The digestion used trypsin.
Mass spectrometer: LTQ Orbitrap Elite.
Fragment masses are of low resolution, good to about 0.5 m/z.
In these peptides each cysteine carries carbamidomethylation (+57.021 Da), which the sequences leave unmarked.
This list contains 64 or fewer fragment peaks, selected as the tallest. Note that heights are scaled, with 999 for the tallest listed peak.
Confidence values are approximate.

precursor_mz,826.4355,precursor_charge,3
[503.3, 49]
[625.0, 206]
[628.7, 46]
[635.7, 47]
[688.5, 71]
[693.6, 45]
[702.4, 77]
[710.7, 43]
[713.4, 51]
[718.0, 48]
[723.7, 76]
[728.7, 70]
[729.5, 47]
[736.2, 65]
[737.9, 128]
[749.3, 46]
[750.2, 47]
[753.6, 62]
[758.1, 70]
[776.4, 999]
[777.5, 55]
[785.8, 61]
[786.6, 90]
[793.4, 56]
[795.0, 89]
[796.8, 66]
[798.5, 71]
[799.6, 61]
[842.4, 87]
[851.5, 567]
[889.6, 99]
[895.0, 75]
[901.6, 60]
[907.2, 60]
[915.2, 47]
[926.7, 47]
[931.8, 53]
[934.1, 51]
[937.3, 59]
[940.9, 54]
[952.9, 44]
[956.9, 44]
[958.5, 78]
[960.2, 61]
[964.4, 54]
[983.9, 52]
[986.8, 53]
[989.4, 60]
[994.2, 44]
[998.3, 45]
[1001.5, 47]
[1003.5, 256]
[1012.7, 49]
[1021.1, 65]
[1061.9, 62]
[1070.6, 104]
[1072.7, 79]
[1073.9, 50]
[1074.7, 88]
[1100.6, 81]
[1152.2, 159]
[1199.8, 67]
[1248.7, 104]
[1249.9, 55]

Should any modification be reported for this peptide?
None to report.

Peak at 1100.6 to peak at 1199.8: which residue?
Measured gap 99.2 versus residue mass 99.1: a match to valine (V).

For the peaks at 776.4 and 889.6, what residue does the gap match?
The two peaks differ by 113.2; this matches leucine or isoleucine (L/I), residue mass 113.1.

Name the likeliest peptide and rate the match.
1) VAQPKNLEGYVGFANLPNQVYR (0.99)

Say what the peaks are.
mz,ion
737.9,b14²⁺
776.4,y6
777.5,y6 M+1
795.0,b15²⁺
842.4,b16-H2O²⁺
851.5,b16²⁺
889.6,y7
1003.5,y8
1021.1,b19²⁺
1070.6,b20²⁺
1074.7,y9
1100.6,b10
1152.2,b21²⁺
1199.8,b11